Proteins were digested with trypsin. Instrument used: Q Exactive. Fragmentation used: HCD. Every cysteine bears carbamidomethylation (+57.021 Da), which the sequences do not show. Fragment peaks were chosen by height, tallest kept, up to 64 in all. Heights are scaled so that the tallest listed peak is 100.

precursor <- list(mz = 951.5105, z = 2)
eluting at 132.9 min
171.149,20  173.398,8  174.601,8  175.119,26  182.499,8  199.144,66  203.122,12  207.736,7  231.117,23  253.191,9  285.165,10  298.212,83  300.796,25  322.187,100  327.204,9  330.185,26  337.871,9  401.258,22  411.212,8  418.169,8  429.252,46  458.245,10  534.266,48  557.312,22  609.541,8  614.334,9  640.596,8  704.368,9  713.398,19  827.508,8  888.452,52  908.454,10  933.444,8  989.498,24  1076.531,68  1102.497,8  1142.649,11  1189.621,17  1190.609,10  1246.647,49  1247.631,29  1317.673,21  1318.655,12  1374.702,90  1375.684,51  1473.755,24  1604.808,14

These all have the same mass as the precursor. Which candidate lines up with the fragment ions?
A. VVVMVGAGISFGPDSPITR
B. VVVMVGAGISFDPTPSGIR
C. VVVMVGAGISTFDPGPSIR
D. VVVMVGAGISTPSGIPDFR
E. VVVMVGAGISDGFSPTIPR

(D)
Series b and y, matched ions: 13 for A, 13 for B, 14 for C, 17 for D and 13 for E.

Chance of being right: 99%
Ion assignments:
322.19,y2
1374.70,y14
298.21,b3
1076.53,y10
199.14,b2
888.45,y8
1246.65,y12
534.27,y4
429.25,b4
330.19,internal VVM
175.12,y1
989.50,y9
1473.76,y15
231.12,internal VM
401.26,a4
1317.67,y13
171.15,a2
713.40,b8
1189.62,y11
1604.81,y16
203.12,internal VM-CO
704.37,y6